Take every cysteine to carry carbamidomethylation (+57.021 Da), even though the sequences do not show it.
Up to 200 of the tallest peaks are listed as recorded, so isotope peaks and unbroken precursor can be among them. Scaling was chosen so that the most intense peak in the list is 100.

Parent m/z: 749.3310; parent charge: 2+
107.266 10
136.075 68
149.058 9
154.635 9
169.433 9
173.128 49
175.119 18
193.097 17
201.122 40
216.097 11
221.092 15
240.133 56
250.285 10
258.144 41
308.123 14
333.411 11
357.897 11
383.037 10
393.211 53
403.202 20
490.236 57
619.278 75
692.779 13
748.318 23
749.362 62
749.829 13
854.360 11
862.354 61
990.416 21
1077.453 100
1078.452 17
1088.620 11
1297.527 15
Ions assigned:
mz,ion
136.075,Imm-Y
173.128,a2
175.119,y1
193.097,int GY-CO
201.122,b2
216.097,int SQ
221.092,int GY
240.133,b3-H2O
258.144,b3
308.123,int SGY
403.202,y4
490.236,y5
619.278,y6
692.779,y13++
862.354,y8
990.416,y9
1077.453,y10
1078.452,y10 isotope
1297.527,y12
Candidate: LSGYSQNEESGGNR
Match confidence: 0.99
Modified residues: none; Explained intensity: 74%; Protein: SASH1/NUB1 homeodomain-like domain-containing protein (TRIADDRAFT_60944, B3S9K9); Order not shown by the fragments: N7-E8, G11-N13

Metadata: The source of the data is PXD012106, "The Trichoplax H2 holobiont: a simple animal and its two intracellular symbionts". In terms of species, the sample is from Trichoplax sp. H2. Recorded for this sample: material: whole animals. Proteins were cut into peptides with trypsin. Instrument and fragmentation method: Q Exactive, HCD.